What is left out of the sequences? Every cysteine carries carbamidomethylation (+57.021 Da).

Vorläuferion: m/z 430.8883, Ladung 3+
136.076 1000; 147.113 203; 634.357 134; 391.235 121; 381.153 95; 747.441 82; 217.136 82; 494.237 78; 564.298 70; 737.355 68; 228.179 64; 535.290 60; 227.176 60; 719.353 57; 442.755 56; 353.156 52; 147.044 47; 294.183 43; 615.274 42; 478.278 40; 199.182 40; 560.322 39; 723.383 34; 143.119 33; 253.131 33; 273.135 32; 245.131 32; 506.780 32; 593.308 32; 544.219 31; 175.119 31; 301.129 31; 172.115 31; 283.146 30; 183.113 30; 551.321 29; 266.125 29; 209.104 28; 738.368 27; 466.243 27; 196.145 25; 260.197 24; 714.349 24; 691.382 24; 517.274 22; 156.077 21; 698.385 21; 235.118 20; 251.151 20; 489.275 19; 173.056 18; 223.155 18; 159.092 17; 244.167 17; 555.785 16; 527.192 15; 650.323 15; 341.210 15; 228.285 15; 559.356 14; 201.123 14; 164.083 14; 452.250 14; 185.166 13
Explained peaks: 136.076 -> imm. Y; 147.113 -> y1; 634.357 -> y6; 391.235 -> y3; 381.153 -> internal N[+0.9840]GAH; 747.441 -> y7; 217.136 -> internal PF-CO; 564.298 -> y11²⁺; 535.290 -> y5; 442.755 -> y8²⁺; 294.183 -> y2; 478.278 -> y9²⁺; 245.131 -> internal PF; 506.780 -> y10²⁺; 544.219 -> b5; 266.125 -> internal GAH; 209.104 -> internal AH; 517.274 -> y5-H2O; 251.151 -> internal HI; 173.056 -> internal N[+0.9840]G; 223.155 -> internal HI-CO; 555.785 -> y11-NH3²⁺; 527.192 -> b5-NH3
Peptide call: YN[+0.9840]GAHIVGSPFK
How sure: 0.99
Other candidates: none
Modifications: deamidation on N2 | Chemical formula: C60H87N15O17 | Calculated monoisotopic mass: 1289.6404 Da | Error: +2.0 ppm | Explained intensity: 64% | Bond coverage: 10 of 11 | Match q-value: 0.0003 | Neutral mass: 1289.643 Da | Order not shown by the fragments: G8-S9

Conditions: The sample was obtained from Bombyx mori. Conditions of this sample: material: whole animal; time: pupa, day 3 post-pupation; stage: pupa. Protease: trypsin. Spectra were acquired by HCD fragmentation; the instrument was Orbitrap Exploris 480.